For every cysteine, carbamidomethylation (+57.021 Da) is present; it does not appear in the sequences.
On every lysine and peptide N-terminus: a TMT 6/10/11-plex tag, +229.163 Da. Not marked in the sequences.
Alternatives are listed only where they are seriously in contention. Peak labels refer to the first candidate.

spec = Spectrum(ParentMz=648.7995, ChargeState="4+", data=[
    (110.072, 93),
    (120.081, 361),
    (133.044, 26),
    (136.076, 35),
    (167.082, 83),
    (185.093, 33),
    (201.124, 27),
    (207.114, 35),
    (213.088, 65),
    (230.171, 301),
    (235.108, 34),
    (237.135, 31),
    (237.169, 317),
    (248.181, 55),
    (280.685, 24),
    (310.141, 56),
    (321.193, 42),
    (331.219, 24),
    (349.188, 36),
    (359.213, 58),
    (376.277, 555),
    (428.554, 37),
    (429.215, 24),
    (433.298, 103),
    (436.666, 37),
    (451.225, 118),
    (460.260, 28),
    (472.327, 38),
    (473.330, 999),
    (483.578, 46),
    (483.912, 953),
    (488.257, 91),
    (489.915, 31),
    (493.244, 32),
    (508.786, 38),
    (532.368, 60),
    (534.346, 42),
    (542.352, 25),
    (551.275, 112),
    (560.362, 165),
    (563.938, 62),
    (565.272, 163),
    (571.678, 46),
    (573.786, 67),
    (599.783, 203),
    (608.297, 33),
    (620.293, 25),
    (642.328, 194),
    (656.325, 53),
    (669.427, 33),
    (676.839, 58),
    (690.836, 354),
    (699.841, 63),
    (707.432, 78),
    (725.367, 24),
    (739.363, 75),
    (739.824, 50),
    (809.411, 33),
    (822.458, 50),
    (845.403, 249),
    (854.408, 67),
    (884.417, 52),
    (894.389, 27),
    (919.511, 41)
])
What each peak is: y1 (376.277); y2 (473.330); y2(2+) (237.169); y3 (560.362); y3(2+) (280.685); y4 (707.432); y5 (822.458); y6 (919.511); y6(2+) (460.260); y7(2+) (508.786); b1 (359.213); b2 (488.257); b5(2+) (451.225); b7(2+) (565.272); y3-H2O (542.352); b5-NH3 (884.417); b8-H3PO4(2+) (599.783); b9-H3PO4(2+) (656.325); b10-H3PO4(2+) (739.824); b13-H3PO4(2+) (894.389); a1 (331.219); a3 (620.293); SP-H2O internal (167.082); SP internal (185.093); FS-CO internal (207.114); PD internal (213.088); FS internal (235.108); PPD internal (310.141); Imm-F (120.081); Imm-C(cam) (133.044); tag ion (230.171)
Best candidate: EECPRPMS(ph)IS(ph)PPDFSPK (high, 99%)
Calculated mass: 2591.1608 Da
Mass error: +3.1 ppm
Intensity explained: 57%
Bonds covered: 11 of 16
Species: Mus musculus
Observed mass: 2591.169 Da
Order not fixed by the main ion series: C3-R5, P6-M7, S8-S10

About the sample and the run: Origin (species): Mus musculus. Experimental condition: strain: C57BL/6J; material: pancreatic islets.